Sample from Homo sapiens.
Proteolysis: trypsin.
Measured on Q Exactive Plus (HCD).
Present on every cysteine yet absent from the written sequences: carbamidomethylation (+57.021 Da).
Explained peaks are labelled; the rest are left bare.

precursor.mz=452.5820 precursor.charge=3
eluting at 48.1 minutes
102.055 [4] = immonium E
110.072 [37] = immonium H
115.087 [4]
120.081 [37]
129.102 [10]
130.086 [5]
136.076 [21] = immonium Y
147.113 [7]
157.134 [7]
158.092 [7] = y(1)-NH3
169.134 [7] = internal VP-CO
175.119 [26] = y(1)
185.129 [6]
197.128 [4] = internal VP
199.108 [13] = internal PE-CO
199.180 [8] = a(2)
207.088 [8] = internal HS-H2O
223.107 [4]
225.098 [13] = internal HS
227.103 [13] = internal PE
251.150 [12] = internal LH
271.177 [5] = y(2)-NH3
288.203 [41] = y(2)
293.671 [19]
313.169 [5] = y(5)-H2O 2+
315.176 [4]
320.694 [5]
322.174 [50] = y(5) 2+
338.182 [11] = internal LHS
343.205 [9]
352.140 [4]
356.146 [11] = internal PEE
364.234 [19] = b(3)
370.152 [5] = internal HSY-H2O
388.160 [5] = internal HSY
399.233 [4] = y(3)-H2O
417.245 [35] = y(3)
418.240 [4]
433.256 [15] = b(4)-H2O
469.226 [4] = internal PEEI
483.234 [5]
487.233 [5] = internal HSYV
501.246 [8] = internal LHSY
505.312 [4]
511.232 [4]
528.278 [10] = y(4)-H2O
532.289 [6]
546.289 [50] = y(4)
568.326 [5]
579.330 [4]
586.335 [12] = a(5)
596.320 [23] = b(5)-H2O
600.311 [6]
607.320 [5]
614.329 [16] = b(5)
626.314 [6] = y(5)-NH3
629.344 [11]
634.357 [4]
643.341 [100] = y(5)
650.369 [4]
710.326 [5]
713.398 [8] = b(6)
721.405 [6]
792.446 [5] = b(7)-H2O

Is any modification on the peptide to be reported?
No, nothing to report.

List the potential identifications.
- ILHSYVPEEIR - firm, 99%

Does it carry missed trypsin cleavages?
No, none.

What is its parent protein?
5-cytosine rRNA methyltransferase NSUN4 (NSUN4, Q96CB9), residues 216 to 226.